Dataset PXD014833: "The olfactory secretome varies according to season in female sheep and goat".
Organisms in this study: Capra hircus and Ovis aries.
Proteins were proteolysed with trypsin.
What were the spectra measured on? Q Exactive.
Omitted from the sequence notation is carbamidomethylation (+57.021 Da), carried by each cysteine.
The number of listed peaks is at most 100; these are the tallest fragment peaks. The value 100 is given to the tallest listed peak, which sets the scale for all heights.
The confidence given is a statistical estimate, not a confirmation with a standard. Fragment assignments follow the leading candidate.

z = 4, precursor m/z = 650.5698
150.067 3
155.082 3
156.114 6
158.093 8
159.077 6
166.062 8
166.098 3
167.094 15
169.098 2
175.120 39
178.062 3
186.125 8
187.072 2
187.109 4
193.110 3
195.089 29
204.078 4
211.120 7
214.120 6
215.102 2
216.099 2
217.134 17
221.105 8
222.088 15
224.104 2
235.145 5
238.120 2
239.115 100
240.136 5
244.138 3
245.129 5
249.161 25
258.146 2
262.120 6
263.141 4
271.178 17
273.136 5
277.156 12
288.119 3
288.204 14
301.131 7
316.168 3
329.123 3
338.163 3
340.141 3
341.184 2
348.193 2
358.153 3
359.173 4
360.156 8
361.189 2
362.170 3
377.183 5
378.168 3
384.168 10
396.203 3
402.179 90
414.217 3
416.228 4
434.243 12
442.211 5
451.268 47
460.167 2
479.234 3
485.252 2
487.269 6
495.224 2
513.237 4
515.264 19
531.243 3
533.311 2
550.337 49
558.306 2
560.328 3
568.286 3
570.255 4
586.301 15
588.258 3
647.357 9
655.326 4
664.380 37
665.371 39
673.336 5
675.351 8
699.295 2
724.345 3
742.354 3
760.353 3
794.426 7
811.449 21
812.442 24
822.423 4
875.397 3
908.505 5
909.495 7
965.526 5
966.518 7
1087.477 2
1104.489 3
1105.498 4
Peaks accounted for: 175.12 y1, 288.20 y2, 451.27 y3, 550.34 y4, 664.38 y5, 811.45 y6, 908.51 y7, 965.53 y8, 239.12 b2, 402.18 b3, 515.26 b4, 586.30 b5, 673.34 b6, 875.40 b8, 158.09 y1-NH3, 271.18 y2-NH3, 434.24 y3-NH3, 533.31 y4-NH3, 647.36 y5-NH3, 794.43 y6-NH3, 221.11 b2-H2O, 384.17 b3-H2O, 568.29 b5-H2O, 655.33 b6-H2O, 742.35 b7-H2O, 1087.48 b10-H2O, 211.12 a2, 487.27 a4, 558.31 a5, 155.08 internal GP, 159.08 internal AS, 186.13 internal NV-CO, 187.07 internal GE, 214.12 internal NV, 217.13 internal PF-CO, 235.15 internal VY-CO, 240.14 internal EK-H2O, 245.13 internal PF, 249.16 internal YI-CO, 258.15 internal EK, 262.12 internal FN, 263.14 internal VY, 273.14 internal HY-CO, 277.16 internal YI, 288.12 internal TGE, 301.13 internal HY, 348.19 internal YIA, 359.17 internal PFN, 361.19 internal FNV, 377.18 internal NVY, 414.22 internal HYI, 485.25 internal HYIA
Call: THYIASSN(deam)TEKTGENGPFNVYLR
Confidence in the match: tentative
Other candidates: THYIASSNTEKTGEN(deam)GPFNVYLR [speculative]; THYIASSNTEKTGENGPFNVYLR with an M+1 precursor [speculative]
Precursor neutral mass: 2598.250 Da